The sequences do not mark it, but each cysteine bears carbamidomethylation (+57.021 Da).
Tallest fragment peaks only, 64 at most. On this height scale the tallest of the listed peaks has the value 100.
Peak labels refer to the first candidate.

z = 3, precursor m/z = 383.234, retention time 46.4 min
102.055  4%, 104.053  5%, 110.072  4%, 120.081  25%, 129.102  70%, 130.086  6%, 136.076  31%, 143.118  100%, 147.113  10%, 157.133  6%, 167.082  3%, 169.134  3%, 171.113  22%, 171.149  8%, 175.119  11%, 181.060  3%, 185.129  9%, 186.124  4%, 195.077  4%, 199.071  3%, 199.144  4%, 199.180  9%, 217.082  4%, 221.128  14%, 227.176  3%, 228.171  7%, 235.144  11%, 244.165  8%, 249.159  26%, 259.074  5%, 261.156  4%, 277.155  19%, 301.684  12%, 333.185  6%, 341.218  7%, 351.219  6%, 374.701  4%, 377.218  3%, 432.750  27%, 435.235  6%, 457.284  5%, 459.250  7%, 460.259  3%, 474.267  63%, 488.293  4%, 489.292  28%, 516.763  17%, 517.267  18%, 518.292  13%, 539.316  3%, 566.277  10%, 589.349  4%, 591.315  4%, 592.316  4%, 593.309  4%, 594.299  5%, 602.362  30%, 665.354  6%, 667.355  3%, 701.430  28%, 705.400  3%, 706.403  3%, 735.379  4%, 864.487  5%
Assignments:
175.119 → y1 +R
377.218 → y3 +TT
474.267 → y4 +P
602.362 → y5 +K
301.684 → y5++
701.430 → y6 +V
351.219 → y6++
864.487 → y7 +Y
432.750 → y7++
489.292 → y8++ +L
171.113 → b2 +GI
143.118 → a2
199.180 → int IL-CO
227.176 → int IL
228.171 → int VK
249.159 → int LY-CO
277.155 → int LY
136.076 → imm. Y
Proposed peptides:
#1 GILYVKPTTR (99%)
Modifications: none | Chemical formula: C53H90N14O14 | Share of listed intensity explained: 55% | Cleavages seen: 7 of 9 | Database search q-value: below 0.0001 | Measured neutral mass: 1146.680 Da

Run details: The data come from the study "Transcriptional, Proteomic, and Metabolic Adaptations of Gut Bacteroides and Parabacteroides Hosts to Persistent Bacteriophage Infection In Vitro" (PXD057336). Peptides were generated by digestion with trypsin. The fragmentation method was HCD, and the measurements were made on Orbitrap Exploris 480.